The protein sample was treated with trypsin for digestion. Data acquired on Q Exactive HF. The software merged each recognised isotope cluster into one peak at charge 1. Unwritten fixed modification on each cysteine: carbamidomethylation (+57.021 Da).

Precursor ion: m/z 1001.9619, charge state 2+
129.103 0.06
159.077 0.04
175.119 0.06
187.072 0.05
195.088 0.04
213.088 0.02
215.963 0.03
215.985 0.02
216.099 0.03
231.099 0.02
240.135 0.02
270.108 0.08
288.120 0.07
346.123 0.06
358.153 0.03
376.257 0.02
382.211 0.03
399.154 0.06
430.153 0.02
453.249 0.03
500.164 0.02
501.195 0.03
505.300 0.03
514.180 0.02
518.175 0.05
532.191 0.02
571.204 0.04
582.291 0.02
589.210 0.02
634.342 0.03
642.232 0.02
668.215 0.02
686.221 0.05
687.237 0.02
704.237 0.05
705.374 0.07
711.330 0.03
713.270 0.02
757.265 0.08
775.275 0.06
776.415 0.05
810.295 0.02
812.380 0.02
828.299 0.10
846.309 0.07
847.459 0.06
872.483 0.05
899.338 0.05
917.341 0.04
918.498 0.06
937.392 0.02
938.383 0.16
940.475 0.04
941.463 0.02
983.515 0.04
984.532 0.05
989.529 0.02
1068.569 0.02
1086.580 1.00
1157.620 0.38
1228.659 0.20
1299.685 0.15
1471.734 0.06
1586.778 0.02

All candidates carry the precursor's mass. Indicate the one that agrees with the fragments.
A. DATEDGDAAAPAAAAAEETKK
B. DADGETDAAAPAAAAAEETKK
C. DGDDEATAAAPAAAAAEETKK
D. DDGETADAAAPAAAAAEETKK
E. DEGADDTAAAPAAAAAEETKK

Chosen: A (DATEDGDAAAPAAAAAEETKK). Ion types: b and y; matched: 22 for A, 18 for B, 16 for C, 19 for D and 16 for E.

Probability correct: 0.99
Fragment assignments:
129.103 y1-H2O
159.077 a2
187.072 b2
213.088 int TE-H2O
231.099 int TE
240.135 int AAP
270.108 b3-H2O
288.120 b3
346.123 int TED
376.257 y3
382.211 int PAAAA
399.154 b4-H2O
453.249 int PAAAAA
505.300 y4
514.180 b5-H2O
532.191 b5
571.204 b6-H2O
589.210 b6
634.342 y5
686.221 b7-H2O
704.237 b7
705.374 y6
757.265 b8-H2O
775.275 b8
776.415 y7
828.299 b9-H2O
846.309 b9
847.459 y8
899.338 b10-H2O
917.341 b10
918.498 y9
989.529 y10
1068.569 y11-H2O
1086.580 y11
1157.620 y12
1228.659 y13
1299.685 y14
1471.734 y16
1586.778 y17